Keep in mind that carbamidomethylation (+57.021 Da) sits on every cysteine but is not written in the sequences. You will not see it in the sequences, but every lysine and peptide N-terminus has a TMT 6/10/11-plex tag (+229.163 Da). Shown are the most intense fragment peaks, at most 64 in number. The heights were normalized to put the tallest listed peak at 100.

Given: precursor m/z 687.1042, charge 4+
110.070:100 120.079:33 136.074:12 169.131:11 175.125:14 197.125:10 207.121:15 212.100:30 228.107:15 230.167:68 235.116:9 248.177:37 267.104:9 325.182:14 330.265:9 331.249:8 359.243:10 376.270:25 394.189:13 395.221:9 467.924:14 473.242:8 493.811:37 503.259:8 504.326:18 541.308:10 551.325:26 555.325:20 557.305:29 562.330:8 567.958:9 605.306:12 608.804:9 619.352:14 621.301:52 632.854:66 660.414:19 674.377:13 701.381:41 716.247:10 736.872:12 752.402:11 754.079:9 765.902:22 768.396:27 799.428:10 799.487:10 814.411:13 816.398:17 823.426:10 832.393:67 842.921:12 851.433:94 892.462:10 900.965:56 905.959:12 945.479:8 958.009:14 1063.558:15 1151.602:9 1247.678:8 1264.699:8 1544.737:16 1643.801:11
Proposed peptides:
1. IM(+31.99)DPNIVGNEHYDVARGVQK (good, 85%)
2. something else (speculative, 15%)
Precursor mass error: -16.2 ppm; Share of listed intensity explained: 63%; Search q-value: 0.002; Organism: Mus musculus; Neutral mass: 2744.388 Da
Annotated peaks:
376.270 y1
504.326 y2
660.414 y4
493.811 y7++
551.325 y8++
1264.699 y9
632.854 y9++
701.381 y10++
467.924 y10+++
765.902 y11++
851.433 y13++
567.958 y13+++
900.965 y14++
621.301 b3
832.393 b5
945.479 b6
359.243 y1-NH3
799.487 y5-NH3
1247.678 y9-NH3
814.411 y12-NH3++
842.921 y13-NH3++
892.462 y14-NH3++
212.100 internal PN
267.104 internal EH
325.182 internal PNI
110.070 imm. H
136.074 imm. Y
230.167 tag ion

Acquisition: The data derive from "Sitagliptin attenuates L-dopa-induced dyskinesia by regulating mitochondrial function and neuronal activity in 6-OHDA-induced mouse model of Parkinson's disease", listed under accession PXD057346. The sample material stems from Mus musculus. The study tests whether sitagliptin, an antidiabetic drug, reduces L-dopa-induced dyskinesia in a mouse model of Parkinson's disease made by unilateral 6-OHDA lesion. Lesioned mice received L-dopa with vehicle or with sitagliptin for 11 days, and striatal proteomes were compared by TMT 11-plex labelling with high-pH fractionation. Digestion of the proteins employed trypsin. Peptides were fragmented with HCD and the spectra were recorded on Orbitrap Exploris 240.